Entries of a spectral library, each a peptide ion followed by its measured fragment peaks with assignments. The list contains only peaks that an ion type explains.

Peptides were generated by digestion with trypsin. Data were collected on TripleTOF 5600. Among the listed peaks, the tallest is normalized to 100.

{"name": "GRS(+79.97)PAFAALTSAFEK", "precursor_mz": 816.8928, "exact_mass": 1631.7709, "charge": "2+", "mz": [258.15, 276.16, 283.15, 353.14, 381.13, 423.23, 581.28, 682.35, 696.29, 767.33, 767.90, 1357.66, 1632.78], "I": [3, 2, 5, 2, 15, 3, 3, 3, 2, 3, 16, 2, 100], "assignment": ["y2-H2O", "y2", "b3-H3PO4", "a3", "b3", "y3", "y5", "y6", "b6", "b7", "p-H3PO4^2+", "b13", "p"]}
Assignment confidence: secure, 99%

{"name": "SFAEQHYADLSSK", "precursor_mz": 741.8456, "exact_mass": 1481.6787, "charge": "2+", "mz": [110.07, 120.08, 129.10, 130.08, 147.11, 207.11, 216.13, 234.14, 235.11, 306.15, 321.18, 434.26, 435.19, 549.29, 563.24, 620.32, 733.33, 783.40, 863.37, 920.44, 934.41, 1031.50, 1048.51, 1049.44, 1162.53, 1249.57, 1319.57, 1482.68], "I": [6, 3, 7, 4, 5, 22, 3, 6, 12, 7, 8, 21, 5, 5, 2, 11, 4, 5, 5, 12, 5, 5, 4, 10, 3, 3, 3, 100], "assignment": ["imm H", "imm F", "y1-H2O", "y1-NH3", "y1", "a2", "y2-H2O", "y2", "b2", "b3", "y3", "y4", "b4", "y5", "b5", "y6", "p-NH3^2+", "y7", "b7", "y8", "b8", "y9-NH3", "y9", "b9", "b10", "b11", "b12-NH3", "p"]}
Assignment confidence: secure, 99%